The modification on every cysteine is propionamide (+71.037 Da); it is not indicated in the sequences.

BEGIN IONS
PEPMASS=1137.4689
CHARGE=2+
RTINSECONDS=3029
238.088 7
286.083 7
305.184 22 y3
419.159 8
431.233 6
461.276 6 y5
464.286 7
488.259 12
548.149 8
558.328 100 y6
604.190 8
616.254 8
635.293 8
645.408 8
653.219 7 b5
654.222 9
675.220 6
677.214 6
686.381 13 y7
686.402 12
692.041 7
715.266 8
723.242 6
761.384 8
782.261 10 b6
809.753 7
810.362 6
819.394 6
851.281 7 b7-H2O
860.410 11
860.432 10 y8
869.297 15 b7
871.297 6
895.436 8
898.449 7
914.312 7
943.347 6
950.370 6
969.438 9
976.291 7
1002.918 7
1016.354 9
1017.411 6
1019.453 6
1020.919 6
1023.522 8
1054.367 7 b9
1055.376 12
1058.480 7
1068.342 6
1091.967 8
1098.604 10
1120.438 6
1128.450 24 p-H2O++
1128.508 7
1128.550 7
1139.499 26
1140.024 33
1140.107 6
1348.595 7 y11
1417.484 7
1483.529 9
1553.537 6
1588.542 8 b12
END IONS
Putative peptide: SFDCEESGQCWCQPGVTGK
Confidence in the match: 99%
Molecular formula: C94H140N26O34S3
Error: +2.0 ppm
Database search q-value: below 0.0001
Taxon: Homo sapiens
Observed mass: 2272.923 Da
Stretches of unproven order: S1-E5, C10-W11, G15-V16, T17-K19

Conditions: Biological source: Homo sapiens. Protease used: trypsin. Analysis was carried out on timsTOF Pro.